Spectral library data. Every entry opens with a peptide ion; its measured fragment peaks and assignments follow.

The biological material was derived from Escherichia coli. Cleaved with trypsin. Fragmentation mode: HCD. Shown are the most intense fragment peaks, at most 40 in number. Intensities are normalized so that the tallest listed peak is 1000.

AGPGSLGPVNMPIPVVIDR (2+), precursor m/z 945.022
    155.0815   103 <GP internal>
    159.0924   64
    169.1335   65
    172.1077   62
    175.1189   240 <y(1)>
    212.1029   74 <GPG internal>
    224.1029   58 <PGS-H2O internal>
    226.8412   120
    242.1145   72 <PGS internal>
    283.1406   66 <b(4)>
    290.1457   87 <y(2)>
    311.1709   77 <PVN internal>
    330.0598   93
    352.1617   91 <b(5)-H2O>
    370.1705   69 <b(5)>
    403.2308   109 <y(3)>
    420.2234   67
    428.0369   190
    437.2526   92
    455.2620   102 <a(6)>
    465.2455   207 <b(6)-H2O>
    483.2586   91 <b(6)>
    502.2998   103 <y(4)>
    504.2544   57
    508.0032   167
    522.2670   177 <b(7)-H2O>
    540.2773   91 <b(7)>
    698.4210   539 <y(6)>
    736.4009   64 <b(9)>
    880.9917   242 <y(17)^2>
    908.5580   954 <y(8)>
    964.4613   72 <b(11)-NH3>
    981.4786   107 <b(11)>
    1039.5985   275 <y(9)>
    1153.6404   378 <y(10)>
    1191.6124   68 <b(13)>
    1252.7137   59 <y(11)>
    1349.7632   719 <y(12)>
    1406.7854   1000 <y(13)>
    1519.8699   161 <y(14)>
Estimated confidence: high